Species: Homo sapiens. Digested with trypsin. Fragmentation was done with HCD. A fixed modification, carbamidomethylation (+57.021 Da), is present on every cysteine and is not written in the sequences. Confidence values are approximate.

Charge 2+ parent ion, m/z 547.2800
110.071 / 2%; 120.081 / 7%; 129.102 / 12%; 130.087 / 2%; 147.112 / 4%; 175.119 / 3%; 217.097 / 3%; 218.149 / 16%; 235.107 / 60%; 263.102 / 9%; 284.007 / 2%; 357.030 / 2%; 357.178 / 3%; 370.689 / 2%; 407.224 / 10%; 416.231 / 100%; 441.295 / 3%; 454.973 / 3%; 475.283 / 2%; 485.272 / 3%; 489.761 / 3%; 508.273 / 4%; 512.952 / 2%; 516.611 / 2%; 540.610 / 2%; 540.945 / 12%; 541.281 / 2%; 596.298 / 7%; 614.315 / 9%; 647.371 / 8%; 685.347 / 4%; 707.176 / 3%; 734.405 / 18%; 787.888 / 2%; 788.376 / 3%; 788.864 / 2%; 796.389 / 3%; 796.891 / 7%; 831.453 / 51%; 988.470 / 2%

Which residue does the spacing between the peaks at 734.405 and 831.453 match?
The residue mass of proline (P) is 97.053, which matches the gap of 97.048.

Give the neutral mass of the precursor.
That works out to 1092.545 Da: (m/z − 1.00728) × 2.

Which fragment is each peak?
mz,ion
147.112,y1 +K
218.149,y2 +A
475.283,y4 +KE
647.371,y6 +TA
734.405,y7 +S
831.453,y8 +P
416.231,y8^2+
489.761,y9^2+ +F
263.102,b2 +DF
129.102,y1-H2O
130.087,y1-NH3
407.224,y8-H2O^2+
235.107,a2
357.178,internal PSTA
485.272,internal PSTAK
614.315,internal PSTAKE
120.081,imm(F)

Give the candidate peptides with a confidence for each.
DFPSTAKEAK
Confidence in the match: very high

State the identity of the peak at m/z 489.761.
The peak at m/z 489.761 comes from y9^2+, that is, the last 9 residues (FPSTAKEAK), charge 2+.